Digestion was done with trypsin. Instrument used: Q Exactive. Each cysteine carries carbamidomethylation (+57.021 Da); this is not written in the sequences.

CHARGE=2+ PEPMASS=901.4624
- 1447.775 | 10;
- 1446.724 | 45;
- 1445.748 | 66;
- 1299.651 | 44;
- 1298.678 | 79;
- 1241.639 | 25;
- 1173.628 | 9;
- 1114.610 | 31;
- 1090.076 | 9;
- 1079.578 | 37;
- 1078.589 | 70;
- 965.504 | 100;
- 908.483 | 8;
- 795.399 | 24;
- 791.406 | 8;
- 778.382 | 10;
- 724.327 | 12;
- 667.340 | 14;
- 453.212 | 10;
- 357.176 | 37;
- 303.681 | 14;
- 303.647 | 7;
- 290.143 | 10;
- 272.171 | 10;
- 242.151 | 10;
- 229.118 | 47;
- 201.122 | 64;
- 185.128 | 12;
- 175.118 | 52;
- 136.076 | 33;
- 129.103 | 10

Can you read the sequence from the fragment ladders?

The precursor at m/z 901.4624, charge 2+, has a neutral mass of 1800.910 Da.

y ladder as read from the C-terminus, with water plus a proton (19.018) as the base:
y1 175.118: +156.100 = R
y2 290.143: +115.025 = D
y3 453.212: +163.069 = Y
y5 667.340: +214.128 = a gap, perhaps L/I + T
y6 795.399: +128.059 = Q
y7 908.483: +113.084 = L/I
y8 965.504: +57.021 = G
y9 1078.589: +113.085 = L/I
y10 1241.639: +163.050 = Y
y11 1298.678: +57.039 = G
y12 1445.748: +147.070 = F
The gap from the last y ion to the whole peptide (MH+) is 356.17, which corresponds to residues left unassigned

We read the b series from the N-terminus, starting from a proton (1.007):
b2 229.118: +228.111 = a gap, perhaps D + L/I, or E + V, or M + P
b3 357.176: +128.058 = Q
b 724.327: +367.151 = residues left unassigned

These singly charged ions give only part of the sequence: <228.111>QFGYLGLQ<214.128>YDR. L stands for leucine or isoleucine, which have the same mass.

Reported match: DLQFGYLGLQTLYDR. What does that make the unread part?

The gap of 228.111 is DL, calculated 228.111.
The gap of 214.128 is TL, calculated 214.132.
Peptide mass: 1800.905 Da (calculated).

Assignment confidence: 0.99
Annotation: immonium Y at 136.076; y1 at 175.118; a2 at 201.122; b2 at 229.118; internal LQ at 242.151; y2 at 290.143; b3 at 357.176; y3 at 453.212; y5 at 667.340; b6 at 724.327; y6 at 795.399; y7 at 908.483; y8 at 965.504; y9 at 1078.589; y10 at 1241.639; y11 at 1298.678; y12 at 1445.748